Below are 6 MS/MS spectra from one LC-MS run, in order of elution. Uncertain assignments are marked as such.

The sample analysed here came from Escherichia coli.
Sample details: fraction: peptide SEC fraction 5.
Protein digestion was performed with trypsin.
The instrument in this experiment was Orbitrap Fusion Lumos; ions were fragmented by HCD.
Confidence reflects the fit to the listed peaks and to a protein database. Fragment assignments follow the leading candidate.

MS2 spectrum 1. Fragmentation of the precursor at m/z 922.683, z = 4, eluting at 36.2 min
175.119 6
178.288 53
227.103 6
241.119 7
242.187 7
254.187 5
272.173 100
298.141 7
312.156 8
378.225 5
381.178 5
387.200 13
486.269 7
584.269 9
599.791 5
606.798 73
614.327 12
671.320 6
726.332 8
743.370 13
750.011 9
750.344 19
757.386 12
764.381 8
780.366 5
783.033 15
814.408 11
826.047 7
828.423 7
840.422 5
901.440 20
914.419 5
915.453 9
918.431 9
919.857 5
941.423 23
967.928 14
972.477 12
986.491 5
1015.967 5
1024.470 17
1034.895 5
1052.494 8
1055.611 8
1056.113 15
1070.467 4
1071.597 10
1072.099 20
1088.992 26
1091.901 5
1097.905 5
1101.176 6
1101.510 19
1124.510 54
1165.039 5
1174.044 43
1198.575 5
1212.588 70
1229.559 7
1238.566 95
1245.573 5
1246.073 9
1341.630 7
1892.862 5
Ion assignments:
175.119 y1+
227.103 PE internal
241.119 PE(me) internal
272.173 y2+
298.141 APE internal
312.156 PE(me)A internal
387.200 y3+
486.269 y4+
584.269 b6+
606.798 y11++
614.327 y5+
671.320 y12++
743.370 y6+
814.408 y7+
901.440 y8+
918.431 precursor-NH3++++
967.928 b17++
972.477 y9+
1024.470 b18++
1052.494 b10+
1088.992 b19++
1124.510 b20++
1165.039 b21-H2O++
1174.044 b21++
1212.588 y11+
1229.559 b22-H2O++
1238.566 b22++
1341.630 y12+
Assignment: TPEGQAPEEIIMDQHEEIEAVEPE(me)ASAEQVDPR, probability 0.65 or TPEGQAPEEIIMDQHEEIEAVE(me)PEASAEQVDPR, probability 0.05

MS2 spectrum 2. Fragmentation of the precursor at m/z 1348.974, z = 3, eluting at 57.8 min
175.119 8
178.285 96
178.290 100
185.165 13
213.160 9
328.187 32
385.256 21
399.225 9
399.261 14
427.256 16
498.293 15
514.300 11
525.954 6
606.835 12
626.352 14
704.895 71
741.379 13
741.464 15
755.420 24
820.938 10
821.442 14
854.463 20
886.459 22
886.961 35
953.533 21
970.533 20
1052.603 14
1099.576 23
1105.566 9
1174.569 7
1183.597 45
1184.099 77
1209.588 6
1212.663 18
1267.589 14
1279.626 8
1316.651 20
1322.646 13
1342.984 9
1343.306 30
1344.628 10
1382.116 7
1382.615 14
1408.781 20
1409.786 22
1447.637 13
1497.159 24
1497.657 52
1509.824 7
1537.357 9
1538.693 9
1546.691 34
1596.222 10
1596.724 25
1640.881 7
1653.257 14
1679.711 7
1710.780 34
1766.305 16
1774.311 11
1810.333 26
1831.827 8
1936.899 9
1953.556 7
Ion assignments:
175.119 y1+
185.165 a2+
213.160 b2+
328.187 b3+
385.256 y3+
399.225 VIEG internal
399.261 a4+
427.256 b4+
498.293 b5+
514.300 y4+
606.835 y11++
626.352 b6+
704.895 y13++
741.379 b7+
741.464 y6+
755.420 y14++
820.938 y15++
821.442 y15++ iso1
854.463 b8+
953.533 b9+
970.533 y9+
1052.603 b10+
1099.576 y10+
1212.663 y11+
1342.984 precursor-H2O+++
1343.306 precursor-NH3+++
1382.116 y25++
1382.615 y25++ iso1
1408.781 y13+
1409.786 y13+ iso1
1497.159 y27++
1497.657 y27++ iso1
1509.824 y14+
1546.691 y28++
1596.222 y29++
1596.724 y29++ iso1
1640.881 y15+
1766.305 b33++
1774.311 y32++
Assignment: LVDVAQDLVVTEDDC(triox)GTHEGIM(ox)MTPVIEGGDVKEPLR, probability 0.60 or LVDVAQDLVVTEDDC(triox)GTH(ox)EGIMMTPVIEGGDVKEPLR, probability 0.20

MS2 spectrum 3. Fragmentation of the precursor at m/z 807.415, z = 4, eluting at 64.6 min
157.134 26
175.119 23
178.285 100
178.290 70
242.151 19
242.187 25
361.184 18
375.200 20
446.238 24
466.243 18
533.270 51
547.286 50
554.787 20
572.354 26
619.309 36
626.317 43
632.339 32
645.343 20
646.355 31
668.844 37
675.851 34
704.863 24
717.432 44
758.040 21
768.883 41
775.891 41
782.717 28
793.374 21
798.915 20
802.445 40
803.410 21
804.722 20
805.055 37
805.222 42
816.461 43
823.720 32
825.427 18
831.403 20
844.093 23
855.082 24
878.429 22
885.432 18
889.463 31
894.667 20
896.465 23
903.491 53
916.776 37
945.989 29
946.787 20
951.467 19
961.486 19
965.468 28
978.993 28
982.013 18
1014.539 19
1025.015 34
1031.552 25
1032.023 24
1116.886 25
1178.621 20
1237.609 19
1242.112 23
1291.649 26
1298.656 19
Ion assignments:
175.119 y1+
375.200 y3+
446.238 y4+
547.286 y5+
554.787 b10++
619.309 b11++
646.355 y6+
668.844 b12++
768.883 b14++
816.461 y8+
825.427 b15++
889.463 b16++
903.491 y9+
945.989 y17++
1025.015 b18++
1031.552 y10+
1178.621 y11+
1237.609 b11+
Assignment: KHEIISEAEAEVAEIQE(me)QFQSGLVTAGE(me)R, probability 0.65 or KHEIISEAEAEVAE(me)IQEQFQSGLVTAGE(me)R, probability 0.15

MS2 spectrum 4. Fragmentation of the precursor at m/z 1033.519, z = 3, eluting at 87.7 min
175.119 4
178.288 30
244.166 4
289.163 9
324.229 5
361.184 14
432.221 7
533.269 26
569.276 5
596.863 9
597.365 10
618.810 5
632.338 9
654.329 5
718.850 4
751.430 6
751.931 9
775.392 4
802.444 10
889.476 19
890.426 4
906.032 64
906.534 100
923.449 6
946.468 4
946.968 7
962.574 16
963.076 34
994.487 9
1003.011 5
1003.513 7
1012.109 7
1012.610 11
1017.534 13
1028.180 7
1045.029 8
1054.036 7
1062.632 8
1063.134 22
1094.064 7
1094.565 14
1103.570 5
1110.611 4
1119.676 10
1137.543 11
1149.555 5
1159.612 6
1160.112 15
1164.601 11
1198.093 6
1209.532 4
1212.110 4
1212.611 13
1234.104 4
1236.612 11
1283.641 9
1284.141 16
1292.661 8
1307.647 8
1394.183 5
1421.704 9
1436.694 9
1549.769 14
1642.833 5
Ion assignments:
175.119 y1+
361.184 y3+
432.221 y4+
533.269 y5+
569.276 b10++
618.810 b11++
632.338 y6+
654.329 b12++
718.850 b13++
775.392 b14++
802.444 y8+
889.476 y9+
923.449 b8+
994.487 b9+
1017.534 y10+
1137.543 b10+
1164.601 y11+
1234.104 b22++
1236.612 b11+
1283.641 b23++
1284.141 b23++ iso1
1292.661 y12+
1307.647 b12+
1421.704 y13+
1436.694 b13+
1549.769 b14+
Assignment: HEIISE(me)AEAE(me)VAEIQEQFQSGLVTAGER, probability 0.30 or HE(me)IISEAEAE(me)VAEIQEQFQSGLVTAGER, probability 0.30 or HEIISEAE(me)AE(me)VAEIQEQFQSGLVTAGER, probability 0.30

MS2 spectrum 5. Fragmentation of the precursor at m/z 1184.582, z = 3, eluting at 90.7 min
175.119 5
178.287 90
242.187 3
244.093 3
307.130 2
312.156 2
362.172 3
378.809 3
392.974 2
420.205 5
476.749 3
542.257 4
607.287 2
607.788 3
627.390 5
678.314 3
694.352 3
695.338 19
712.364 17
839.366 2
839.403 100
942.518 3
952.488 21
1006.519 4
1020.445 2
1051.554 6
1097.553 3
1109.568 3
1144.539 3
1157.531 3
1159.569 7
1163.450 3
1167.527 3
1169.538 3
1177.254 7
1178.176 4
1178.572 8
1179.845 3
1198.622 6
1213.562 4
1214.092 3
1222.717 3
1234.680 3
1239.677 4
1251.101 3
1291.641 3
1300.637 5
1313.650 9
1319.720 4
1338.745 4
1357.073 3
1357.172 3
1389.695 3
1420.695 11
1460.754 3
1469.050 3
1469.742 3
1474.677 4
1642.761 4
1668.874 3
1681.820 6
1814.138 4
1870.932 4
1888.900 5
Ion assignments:
175.119 y1+
362.172 VDF internal
420.205 y8++
476.749 y9++
542.257 b5+
627.390 PVFAIV internal
694.352 b7-H2O+
695.338 b7-NH3+
712.364 b7+
839.403 y8+
952.488 y9+
1051.554 y10+
1109.568 b11-NH3+
1178.572 precursor-H2O+++
1198.622 y11+
1239.677 b12+
1313.650 y12+
1338.745 b13+
1420.695 y27++
1469.742 y14+
1668.874 b16+
1681.820 y16+
1870.932 b18+
Assignment: EANNLGIPVFAIVDTNSDPDGVDFVIPGNDD(-h2o)AIR, probability 0.20 or EANNLGIPVFAIVDTNSDPDGVDFVIPGND(-h2o)DAIR, probability 0.20

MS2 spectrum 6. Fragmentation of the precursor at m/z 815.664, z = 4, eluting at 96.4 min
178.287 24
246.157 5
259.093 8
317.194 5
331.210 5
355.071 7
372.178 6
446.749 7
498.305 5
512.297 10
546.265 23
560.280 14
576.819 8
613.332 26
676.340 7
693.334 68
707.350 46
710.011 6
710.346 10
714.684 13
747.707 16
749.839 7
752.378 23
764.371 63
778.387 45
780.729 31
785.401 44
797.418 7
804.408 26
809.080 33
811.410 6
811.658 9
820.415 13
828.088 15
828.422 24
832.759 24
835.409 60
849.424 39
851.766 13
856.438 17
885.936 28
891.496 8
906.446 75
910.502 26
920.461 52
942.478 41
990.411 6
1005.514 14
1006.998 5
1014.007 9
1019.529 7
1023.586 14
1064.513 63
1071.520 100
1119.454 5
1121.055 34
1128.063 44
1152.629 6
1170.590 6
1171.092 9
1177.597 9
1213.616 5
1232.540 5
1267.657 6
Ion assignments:
246.157 y2+
259.093 E(me)D internal
317.194 y3+
372.178 LE(me)D internal
446.749 b8-H2O++
498.305 b4+
512.297 b9++
546.265 y5+
576.819 b10++
613.332 b5+
676.340 b17+++
693.334 y6+
714.684 b18+++
752.378 b19+++
764.371 y7+
785.401 b20+++
797.418 b7+
809.080 b21+++
811.410 precursor-NH3++++
811.658 precursor-NH3++++ iso1
820.415 b14++
832.759 b22+++
835.409 y8+
856.438 b23+++
885.936 b15++
906.446 y9+
910.502 b8+
942.478 b16++
1005.514 y10+
1014.007 b17++
1023.586 b9+
1071.520 b18++
1128.063 b19++
1152.629 b10+
1177.597 b20++
1267.657 b11+
Assignment: RVEIDPSLLEDDKEMLE(me)DLVAAAFNDAAR, probability 0.55 or RVEIDPSLLEDDKEMLED(me)LVAAAFNDAAR, probability 0.20 or RVEIDPSLLEDDKEMLEDLVAAAFND(me)AAR, probability 0.05